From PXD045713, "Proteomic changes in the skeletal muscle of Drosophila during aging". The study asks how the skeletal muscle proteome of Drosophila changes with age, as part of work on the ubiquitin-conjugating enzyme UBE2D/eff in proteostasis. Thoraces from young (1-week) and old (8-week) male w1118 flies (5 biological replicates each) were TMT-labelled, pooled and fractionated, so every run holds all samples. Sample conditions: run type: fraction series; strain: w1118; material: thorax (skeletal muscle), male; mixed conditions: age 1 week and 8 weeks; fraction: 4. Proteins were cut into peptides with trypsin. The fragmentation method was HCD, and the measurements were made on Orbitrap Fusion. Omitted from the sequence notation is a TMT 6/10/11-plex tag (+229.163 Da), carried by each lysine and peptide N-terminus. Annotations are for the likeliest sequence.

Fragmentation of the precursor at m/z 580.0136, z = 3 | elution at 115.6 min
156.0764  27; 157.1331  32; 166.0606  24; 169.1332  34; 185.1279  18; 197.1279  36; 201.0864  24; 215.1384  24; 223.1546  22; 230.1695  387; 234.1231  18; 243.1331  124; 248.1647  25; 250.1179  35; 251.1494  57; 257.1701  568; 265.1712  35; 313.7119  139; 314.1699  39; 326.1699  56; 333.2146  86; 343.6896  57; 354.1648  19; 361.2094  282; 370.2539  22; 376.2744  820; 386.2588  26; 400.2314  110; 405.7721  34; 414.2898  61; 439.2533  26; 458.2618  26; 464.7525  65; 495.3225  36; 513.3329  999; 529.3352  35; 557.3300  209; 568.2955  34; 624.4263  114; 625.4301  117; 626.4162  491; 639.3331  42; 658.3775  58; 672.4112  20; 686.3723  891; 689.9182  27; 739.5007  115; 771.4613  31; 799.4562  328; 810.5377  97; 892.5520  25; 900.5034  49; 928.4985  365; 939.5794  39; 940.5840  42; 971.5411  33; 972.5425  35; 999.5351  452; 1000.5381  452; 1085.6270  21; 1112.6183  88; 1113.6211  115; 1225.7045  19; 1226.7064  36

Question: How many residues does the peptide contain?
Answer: Its length is 11 residues.

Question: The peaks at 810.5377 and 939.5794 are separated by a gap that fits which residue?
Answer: The gap equals 129.0417 and corresponds to glutamate (E), which has a residue mass of 129.0426.

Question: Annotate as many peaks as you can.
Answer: 157.1331 [int(AI-CO)], 169.1332 [int(PV-CO)], 185.1279 [int(AI)], 197.1279 [int(PV)], 201.0864 [int(EA)], 215.1384 [int(EL-CO)], 223.1546 [int(LH-CO)], 230.1695 [tag ion], 243.1331 [int(EL)], 251.1494 [int(LH)], 257.1701 [y2++], 313.7119 [y3++], 314.1699 [int(LEA)], 326.1699 [int(PVE)], 333.2146 [a1], 361.2094 [b1], 370.2539 [y4++], 376.2744 [y1], 405.7721 [y5++], 439.2533 [int(PVEL)], 458.2618 [b2], 495.3225 [y2-H2O], 513.3329 [y2], 529.3352 [a3], 557.3300 [b3], 568.2955 [int(PVELE)], 626.4162 [y3], 639.3331 [int(PVELEA)], 658.3775 [a4], 686.3723 [b4], 739.5007 [y4], 771.4613 [a5], 799.4562 [b5], 810.5377 [y5], 900.5034 [a6], 928.4985 [b6], 939.5794 [y6], 940.5840 [y6 isotope], 971.5411 [a7], 972.5425 [a7 isotope], 999.5351 [b7], 1000.5381 [b7 isotope], 1112.6183 [b8], 1113.6211 [b8 isotope], 1225.7045 [b9]

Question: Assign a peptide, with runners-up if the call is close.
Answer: MPVELEAILHK [99%]

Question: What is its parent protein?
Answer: Trehalose 6-phosphate phosphatase (Tpp, C9QPE7), residues 75 to 85 (not unique: other genes encoding it, 1).

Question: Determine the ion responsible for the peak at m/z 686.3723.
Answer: The signal at m/z 686.3723 corresponds to b4, namely the first 4 residues (MPVE), charge 1+.